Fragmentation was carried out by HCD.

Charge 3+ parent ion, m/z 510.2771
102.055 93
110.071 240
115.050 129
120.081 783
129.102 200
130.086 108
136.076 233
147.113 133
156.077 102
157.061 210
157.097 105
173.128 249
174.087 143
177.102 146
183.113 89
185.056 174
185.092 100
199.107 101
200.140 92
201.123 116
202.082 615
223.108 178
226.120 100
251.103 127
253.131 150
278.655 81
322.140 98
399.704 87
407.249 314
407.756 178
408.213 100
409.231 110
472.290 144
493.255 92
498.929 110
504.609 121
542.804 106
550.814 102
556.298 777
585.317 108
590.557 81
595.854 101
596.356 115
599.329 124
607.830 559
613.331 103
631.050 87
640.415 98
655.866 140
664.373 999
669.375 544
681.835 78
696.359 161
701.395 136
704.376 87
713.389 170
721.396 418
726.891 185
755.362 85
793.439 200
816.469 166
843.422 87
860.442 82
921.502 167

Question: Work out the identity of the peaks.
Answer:
ion	m/z
imm. H	110.071
imm. F	120.081
y1+	156.077
a2+	174.087
b2-NH3+	185.056
b2+	202.082
y2+	253.131
y4++	278.655
y3+	409.231
precursor-NH3+++	504.609
y8++	550.814
y4+	556.298
b5+	585.317
y9-NH3++	599.329
y9++	607.830
y10-NH3++	655.866
y10++	664.373
y5+	669.375
y11++	721.396
b7-NH3+	843.422
b7+	860.442

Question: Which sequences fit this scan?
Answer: SNLNRQFLFRPH [secure]